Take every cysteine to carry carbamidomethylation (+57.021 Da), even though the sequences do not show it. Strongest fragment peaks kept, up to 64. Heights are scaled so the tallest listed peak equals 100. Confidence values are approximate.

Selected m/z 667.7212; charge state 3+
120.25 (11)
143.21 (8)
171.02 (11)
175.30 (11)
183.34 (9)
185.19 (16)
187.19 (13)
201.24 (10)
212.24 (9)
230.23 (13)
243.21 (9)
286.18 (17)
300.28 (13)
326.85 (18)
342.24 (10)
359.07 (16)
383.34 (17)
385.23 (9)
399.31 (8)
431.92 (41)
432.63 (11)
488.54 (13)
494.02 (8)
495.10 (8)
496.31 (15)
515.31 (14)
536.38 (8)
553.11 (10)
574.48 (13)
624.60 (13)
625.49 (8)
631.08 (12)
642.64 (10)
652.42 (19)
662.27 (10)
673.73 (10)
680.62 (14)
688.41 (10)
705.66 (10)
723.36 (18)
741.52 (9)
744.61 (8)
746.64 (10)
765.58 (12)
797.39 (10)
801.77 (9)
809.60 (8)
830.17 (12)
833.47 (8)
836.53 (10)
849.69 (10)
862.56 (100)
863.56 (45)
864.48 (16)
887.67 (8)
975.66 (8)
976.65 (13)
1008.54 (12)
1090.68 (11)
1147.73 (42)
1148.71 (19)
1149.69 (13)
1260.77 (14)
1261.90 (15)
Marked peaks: y(1) 175.30 | y(4) 515.31 | y(5) 652.42 | y(5)²⁺ 326.85 | y(6) 765.58 | y(7) 862.56 | y(7)²⁺ 431.92 | y(8) 975.66 | y(8)²⁺ 488.54 | y(9) 1090.68 | y(10) 1147.73 | y(10)²⁺ 574.48 | y(11) 1260.77 | y(11)²⁺ 631.08 | y(12)²⁺ 680.62 | y(14)²⁺ 801.77 | y(15)²⁺ 830.17 | b(2) 230.23 | b(7) 741.52 | y(3)-NH3 385.23 | b(5)-NH3 496.31 | b(7)-H2O 723.36 | b(8)-H2O 836.53 | b(10)-H2O 1008.54 | y(7) iso1 863.56 | y(10) iso1 1148.71
Top candidate: QTLGLEVLGDIPLHLNIR
Confidence: firm
Alternative assignments: none
Precursor mass error: -0.0 ppm
Share of listed intensity explained: 55%
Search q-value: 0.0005
Protein match: Iron-sulfur cluster transfer protein NUBPL (NUBPL, Q8TB37)
Organism: Homo sapiens
Peptide ends: one end was not made by the enzyme
Residues whose order the peaks leave open: Q1-T2, L5-E6, L15-I17

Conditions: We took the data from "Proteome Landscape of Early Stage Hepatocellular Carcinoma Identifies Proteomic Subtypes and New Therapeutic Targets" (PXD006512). The sample analysed here came from Homo sapiens. The proteins were cleaved with trypsin. Spectra were acquired by HCD fragmentation; the instrument was Orbitrap Fusion. Fragments were measured at unit resolution, so match them within 0.5 m/z.